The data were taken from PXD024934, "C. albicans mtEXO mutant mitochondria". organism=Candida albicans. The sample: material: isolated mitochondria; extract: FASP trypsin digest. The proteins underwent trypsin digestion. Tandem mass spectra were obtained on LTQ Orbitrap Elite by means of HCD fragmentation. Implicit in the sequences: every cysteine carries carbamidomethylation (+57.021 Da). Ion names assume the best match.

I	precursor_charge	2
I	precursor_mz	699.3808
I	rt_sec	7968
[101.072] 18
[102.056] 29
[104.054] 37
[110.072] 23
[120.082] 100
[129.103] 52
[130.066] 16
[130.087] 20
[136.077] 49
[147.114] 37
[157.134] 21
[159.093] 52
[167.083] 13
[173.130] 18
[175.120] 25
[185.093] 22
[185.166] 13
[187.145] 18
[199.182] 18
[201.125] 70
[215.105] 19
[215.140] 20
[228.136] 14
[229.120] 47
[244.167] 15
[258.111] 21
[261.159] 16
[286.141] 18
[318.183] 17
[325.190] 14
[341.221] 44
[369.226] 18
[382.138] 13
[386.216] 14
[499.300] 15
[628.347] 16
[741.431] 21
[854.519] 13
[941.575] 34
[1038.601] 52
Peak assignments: y1 +R 175.120, y3 +PN 386.216, y4 +L 499.300, y5 +E 628.347, y6 +L 741.431, y7 +L 854.519, y9 +PS 1038.601, b2 +DL 229.120, a2 201.125, internal-LPN 325.190, Imm-E 102.056, Imm-M 104.054
Shortlist:
  DLMPSLLELPNR, firm
Mods: none
Intensity explained: 32%
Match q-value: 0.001
Measured neutral mass: 1396.747 Da